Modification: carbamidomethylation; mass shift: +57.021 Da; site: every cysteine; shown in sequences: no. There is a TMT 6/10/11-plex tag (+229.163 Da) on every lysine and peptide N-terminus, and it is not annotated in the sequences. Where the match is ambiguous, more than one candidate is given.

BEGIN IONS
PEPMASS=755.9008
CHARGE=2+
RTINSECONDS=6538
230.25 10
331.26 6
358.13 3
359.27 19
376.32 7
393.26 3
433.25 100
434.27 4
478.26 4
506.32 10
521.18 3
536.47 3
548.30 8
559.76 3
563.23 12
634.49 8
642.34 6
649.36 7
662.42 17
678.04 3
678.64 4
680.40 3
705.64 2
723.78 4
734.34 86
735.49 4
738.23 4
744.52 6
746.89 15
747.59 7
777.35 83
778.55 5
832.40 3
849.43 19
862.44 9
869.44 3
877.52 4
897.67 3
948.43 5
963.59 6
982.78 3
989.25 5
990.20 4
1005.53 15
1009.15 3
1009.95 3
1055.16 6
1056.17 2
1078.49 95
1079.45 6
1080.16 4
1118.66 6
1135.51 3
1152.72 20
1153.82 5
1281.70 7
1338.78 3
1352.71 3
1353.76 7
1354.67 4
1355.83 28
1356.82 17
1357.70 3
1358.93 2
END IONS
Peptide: EFGVDWDGK (99%)
Modifications: only the fixed ones; Error: +0.1 ppm; Bonds covered: 8 of 8; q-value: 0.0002; Measured neutral mass: 1509.787 Da; Residues whose order the peaks leave open: none
Matched peaks: y_1 = 376.32, y_2 = 433.25, y_3 = 548.30, y_4 = 734.34, y_5 = 849.43, y_6 = 948.43, y_7 = 1005.53, y_8 = 1152.72, b_2 = 506.32, b_3 = 563.23, b_4 = 662.42, b_5 = 777.35, b_6 = 963.59, b_7 = 1078.49, b_8 = 1135.51, y_5-NH3 = 832.40, a_1 = 331.26, a_2 = 478.26, b_1 or y_1-NH3 = 359.27, prec-H2O²⁺ = 746.89, y_2 M+1 = 434.27, y_4 M+1 = 735.49, b_5 M+1 = 778.55, b_7 M+1 = 1079.45, y_8 M+1 = 1153.82

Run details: The biological source of the sample is Paratrimastix pyriformis. Sample conditions: material: cells; tmt channels: differential centrifugation subcellular fractions (LOPIT). Cleavage enzyme: trypsin. Acquisition details: instrument Orbitrap Fusion, fragmentation CID. MS2 resolution: low (0.5 m/z tolerance).